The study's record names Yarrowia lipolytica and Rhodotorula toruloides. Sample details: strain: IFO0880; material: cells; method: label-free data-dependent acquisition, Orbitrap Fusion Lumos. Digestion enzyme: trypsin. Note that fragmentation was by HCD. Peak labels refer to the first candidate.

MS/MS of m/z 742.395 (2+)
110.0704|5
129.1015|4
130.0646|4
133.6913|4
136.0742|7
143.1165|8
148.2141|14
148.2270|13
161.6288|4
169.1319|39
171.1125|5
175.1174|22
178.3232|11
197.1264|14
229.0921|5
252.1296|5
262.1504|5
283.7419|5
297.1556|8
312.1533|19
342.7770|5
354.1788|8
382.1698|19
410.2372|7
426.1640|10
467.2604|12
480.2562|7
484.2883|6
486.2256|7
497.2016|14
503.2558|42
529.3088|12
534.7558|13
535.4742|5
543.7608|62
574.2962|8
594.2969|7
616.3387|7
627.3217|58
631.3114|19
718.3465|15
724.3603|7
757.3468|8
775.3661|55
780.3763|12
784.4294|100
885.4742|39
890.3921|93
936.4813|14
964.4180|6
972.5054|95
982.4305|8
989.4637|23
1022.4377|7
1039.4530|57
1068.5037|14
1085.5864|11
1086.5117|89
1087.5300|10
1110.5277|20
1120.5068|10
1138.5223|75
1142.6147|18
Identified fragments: y(1) +R 175.1174, y(2) +S 262.1504, y(5) +PAV 529.3088, y(6) +S 616.3387, y(8) +PA 784.4294, y(9) +T 885.4742, y(10) +S 972.5054, y(11) +L 1085.5864, y(12) +G 1142.6147, b(2) +GL 171.1125, b(5)-NH3 382.1698, b(9)-NH3 780.3763, a(2) 143.1165, int GNG 229.0921
ID: GLGNGLSTPASPAVSR
Est. probability: 0.99
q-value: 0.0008
Species: Rhodotorula toruloides